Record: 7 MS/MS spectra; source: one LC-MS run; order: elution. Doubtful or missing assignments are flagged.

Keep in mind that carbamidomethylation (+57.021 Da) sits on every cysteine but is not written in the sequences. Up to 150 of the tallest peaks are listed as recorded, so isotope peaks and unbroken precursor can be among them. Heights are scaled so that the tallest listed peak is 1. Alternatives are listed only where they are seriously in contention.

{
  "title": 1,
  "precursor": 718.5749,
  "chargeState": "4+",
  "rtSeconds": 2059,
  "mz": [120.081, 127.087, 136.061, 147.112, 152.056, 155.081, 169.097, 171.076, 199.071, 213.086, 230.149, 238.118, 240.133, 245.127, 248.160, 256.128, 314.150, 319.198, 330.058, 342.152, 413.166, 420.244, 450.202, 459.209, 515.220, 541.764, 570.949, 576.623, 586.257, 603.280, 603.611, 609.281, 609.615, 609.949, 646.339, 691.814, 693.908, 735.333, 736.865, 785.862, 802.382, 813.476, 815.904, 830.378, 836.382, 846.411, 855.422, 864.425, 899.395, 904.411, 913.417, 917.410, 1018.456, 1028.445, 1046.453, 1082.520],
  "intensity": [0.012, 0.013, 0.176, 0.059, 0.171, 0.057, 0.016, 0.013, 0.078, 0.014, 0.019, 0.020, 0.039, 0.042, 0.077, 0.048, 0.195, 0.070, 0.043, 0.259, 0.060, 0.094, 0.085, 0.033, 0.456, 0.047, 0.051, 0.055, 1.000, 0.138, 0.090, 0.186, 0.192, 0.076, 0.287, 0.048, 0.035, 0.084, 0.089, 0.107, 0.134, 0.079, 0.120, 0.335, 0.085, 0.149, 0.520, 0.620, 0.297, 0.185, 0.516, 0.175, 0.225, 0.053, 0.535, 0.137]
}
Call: RGEGDAPFSEPGTTSTQRPSS[+79.9663]PETATK (likely); alternatively RGEGDAPFSEPGTTSTQRPS[+79.9663]SPETATK (long shot)
The site of the modification is ambiguous.
Organism: Homo sapiens
Fragment ions, assuming the first: 586.26 -> b6; 864.43 -> y17-H3PO4^2; 1046.45 -> b10; 913.42 -> y17^2; 515.22 -> b5; 830.38 -> b8; 899.40 -> b9-H2O; 646.34 -> y6; 1018.46 -> a10; 609.62 -> y17^3 isotope; 609.28 -> y17^3; 904.41 -> y17-H2O^2; 917.41 -> b9; 802.38 -> a8; 815.90 -> y16-H3PO4^2; 785.86 -> y14^2; 420.24 -> y4; 736.87 -> y14-H3PO4^2; 450.20 -> b9-H2O^2; 836.38 -> y15^2; 735.33 -> y13^2; 248.16 -> y2; 609.95 -> y17^3 2nd isotope; 319.20 -> y3; 147.11 -> y1; 155.08 -> int PG; 1028.45 -> b10-H2O; 256.13 -> int PGT; 691.81 -> y12^2; 245.13 -> int PF; 459.21 -> b9^2; 238.12 -> int PGT-H2O; 230.15 -> y2-H2O; 169.10 -> int AP; 127.09 -> int PG-CO; 120.08 -> immonium F

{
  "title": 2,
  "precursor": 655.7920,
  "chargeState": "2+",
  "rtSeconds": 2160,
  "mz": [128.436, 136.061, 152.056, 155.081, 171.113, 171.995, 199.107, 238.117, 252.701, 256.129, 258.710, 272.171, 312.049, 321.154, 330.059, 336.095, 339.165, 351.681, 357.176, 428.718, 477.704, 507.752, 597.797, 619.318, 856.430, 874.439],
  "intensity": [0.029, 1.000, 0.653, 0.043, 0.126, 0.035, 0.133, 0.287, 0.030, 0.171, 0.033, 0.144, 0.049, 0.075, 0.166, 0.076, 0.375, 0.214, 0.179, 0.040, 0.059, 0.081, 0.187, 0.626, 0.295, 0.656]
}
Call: TPGTPGT[+79.9663]PSYPR (very likely); alternatively TPGT[+79.9663]PGTPSYPR (long shot)
The site of the modification is ambiguous.
Bond coverage: 5 of 11 | Organism: Homo sapiens
Fragment ions, assuming the first: 619.32 -> y5; 339.17 -> b4-H2O; 856.43 -> y8-H3PO4; 238.12 -> b3-H2O; 351.68 -> y6-H3PO4^2; 357.18 -> b4; 256.13 -> b3; 272.17 -> y2; 199.11 -> b2; 171.11 -> a2; 507.75 -> y10-H3PO4^2; 336.10 -> int PGT[+79.9663]; 477.70 -> y8^2; 155.08 -> int PG; 428.72 -> y8-H3PO4^2

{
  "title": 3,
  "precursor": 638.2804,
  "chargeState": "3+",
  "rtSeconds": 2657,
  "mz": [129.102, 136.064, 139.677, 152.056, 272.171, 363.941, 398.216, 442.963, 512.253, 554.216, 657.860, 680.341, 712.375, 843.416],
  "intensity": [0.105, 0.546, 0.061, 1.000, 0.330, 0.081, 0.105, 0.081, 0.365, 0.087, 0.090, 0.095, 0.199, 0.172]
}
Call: EALHTAGYEMSLNGS[+79.9663]PR (very likely)
Bond coverage: 3 of 16 | Organism: Homo sapiens
Fragment ions: 512.25 -> y5-H3PO4; 272.17 -> y2; 712.38 -> y7-H3PO4; 843.42 -> b8; 398.22 -> y4-H3PO4; 680.34 -> b7

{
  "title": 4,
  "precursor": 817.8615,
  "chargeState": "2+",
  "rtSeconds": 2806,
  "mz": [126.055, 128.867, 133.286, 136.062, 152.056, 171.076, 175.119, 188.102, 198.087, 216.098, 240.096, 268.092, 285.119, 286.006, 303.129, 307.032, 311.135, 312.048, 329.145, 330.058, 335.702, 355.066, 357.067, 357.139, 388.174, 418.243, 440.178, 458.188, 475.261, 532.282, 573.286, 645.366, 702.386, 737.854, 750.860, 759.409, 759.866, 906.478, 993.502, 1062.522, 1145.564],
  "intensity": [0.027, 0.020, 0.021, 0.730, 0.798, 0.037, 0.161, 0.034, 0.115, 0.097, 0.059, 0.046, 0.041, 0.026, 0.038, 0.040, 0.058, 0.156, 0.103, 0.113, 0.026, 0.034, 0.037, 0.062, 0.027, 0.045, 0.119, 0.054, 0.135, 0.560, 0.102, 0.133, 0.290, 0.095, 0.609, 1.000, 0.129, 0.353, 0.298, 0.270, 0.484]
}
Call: QSSATS[+79.9663]SFGGLGGGSVR (very likely)
Bond coverage: 11 of 16 | Organism: Homo sapiens
Fragment ions: 759.41 -> y9; 532.28 -> y6; 906.48 -> y10; 993.50 -> y11; 702.39 -> y8; 1062.52 -> y12-H3PO4; 175.12 -> y1; 475.26 -> y5; 645.37 -> y7; 198.09 -> b2-H2O; 216.10 -> b2; 357.14 -> b4-NH3; 458.19 -> b5-NH3; 418.24 -> y4; 285.12 -> b3-H2O; 303.13 -> b3; 188.10 -> a2

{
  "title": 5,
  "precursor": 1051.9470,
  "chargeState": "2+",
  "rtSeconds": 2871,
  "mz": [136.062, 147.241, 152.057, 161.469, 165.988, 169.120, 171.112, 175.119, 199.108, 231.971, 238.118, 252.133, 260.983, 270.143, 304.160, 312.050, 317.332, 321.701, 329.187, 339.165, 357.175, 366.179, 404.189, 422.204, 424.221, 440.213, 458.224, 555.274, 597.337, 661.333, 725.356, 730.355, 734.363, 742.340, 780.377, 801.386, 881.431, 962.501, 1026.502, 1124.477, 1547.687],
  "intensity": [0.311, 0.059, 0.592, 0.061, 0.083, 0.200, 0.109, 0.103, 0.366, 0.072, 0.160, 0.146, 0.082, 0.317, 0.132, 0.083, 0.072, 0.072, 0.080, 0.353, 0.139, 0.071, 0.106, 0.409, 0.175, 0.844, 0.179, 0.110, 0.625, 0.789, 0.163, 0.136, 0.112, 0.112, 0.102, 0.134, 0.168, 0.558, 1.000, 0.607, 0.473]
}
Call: TPASTPVS[+79.9663]GTPQAS[+79.9663]PM[+15.9949]IER (very likely); alternatively TPASTPVSGT[+79.9663]PQAS[+79.9663]PM[+15.9949]IER (long shot)
The site of the modification is ambiguous.
Bond coverage: 9 of 18 | Organism: Homo sapiens
Fragment ions, assuming the first: 1026.50 -> y9-H3PO4; 440.21 -> b5-H2O; 661.33 -> y5; 597.34 -> y5-CH4SO; 1124.48 -> y9; 1547.69 -> y14-H3PO4; 199.11 -> b2; 339.17 -> b4-H2O; 270.14 -> b3; 458.22 -> b5; 881.43 -> b10-H3PO4; 252.13 -> b3-H2O; 357.18 -> b4; 730.36 -> y6-H3PO4; 801.39 -> y7-H3PO4; 304.16 -> y2; 555.27 -> b6; 171.11 -> a2; 175.12 -> y1; 780.38 -> b9-H3PO4

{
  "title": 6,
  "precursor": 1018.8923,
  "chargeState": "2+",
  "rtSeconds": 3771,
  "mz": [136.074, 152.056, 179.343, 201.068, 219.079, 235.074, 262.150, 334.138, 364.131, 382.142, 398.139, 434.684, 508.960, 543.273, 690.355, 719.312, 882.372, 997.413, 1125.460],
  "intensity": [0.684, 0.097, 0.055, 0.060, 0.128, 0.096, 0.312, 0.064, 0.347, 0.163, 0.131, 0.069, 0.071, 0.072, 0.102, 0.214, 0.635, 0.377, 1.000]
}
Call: MSYLTAM[+15.9949]GADYLS[+79.9663]CDSR (very likely)
Bond coverage: 3 of 16 | Organism: Homo sapiens
Fragment ions: 1125.46 -> y10-H3PO4; 136.07 -> immonium Y; 882.37 -> y7-H3PO4; 997.41 -> y8-H3PO4; 364.13 -> b3-H2O; 262.15 -> y2; 719.31 -> y6-H3PO4; 382.14 -> b3; 219.08 -> b2; 201.07 -> b2-H2O

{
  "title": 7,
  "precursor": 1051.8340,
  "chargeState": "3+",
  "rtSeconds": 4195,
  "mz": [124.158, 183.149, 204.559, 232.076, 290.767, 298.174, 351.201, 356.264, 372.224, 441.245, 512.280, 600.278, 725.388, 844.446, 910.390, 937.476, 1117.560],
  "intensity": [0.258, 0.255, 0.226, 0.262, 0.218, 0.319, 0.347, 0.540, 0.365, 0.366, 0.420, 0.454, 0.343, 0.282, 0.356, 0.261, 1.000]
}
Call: CAPLSAPTSAAASPLSAAAATAASFSAAAAS[+79.9663]PQK (toss-up)
Fragment ions: 1117.56 -> y12-H3PO4; 600.28 -> b6; 512.28 -> y5-H3PO4; 441.25 -> y4-H3PO4; 372.22 -> y3; 910.39 -> y9; 725.39 -> y8-H3PO4; 298.17 -> int PLS; 232.08 -> b2

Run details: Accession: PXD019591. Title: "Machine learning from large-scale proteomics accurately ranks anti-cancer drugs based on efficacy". The sample originates from Homo sapiens. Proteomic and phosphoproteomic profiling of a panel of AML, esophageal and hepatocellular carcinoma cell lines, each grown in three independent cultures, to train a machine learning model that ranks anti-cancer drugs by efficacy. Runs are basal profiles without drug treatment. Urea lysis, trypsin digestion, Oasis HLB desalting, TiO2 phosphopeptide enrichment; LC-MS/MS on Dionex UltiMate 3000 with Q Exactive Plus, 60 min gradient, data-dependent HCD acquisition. Experimental condition: material: cancer cell line. Proteins were proteolysed with trypsin. Spectra were acquired on Q Exactive Plus.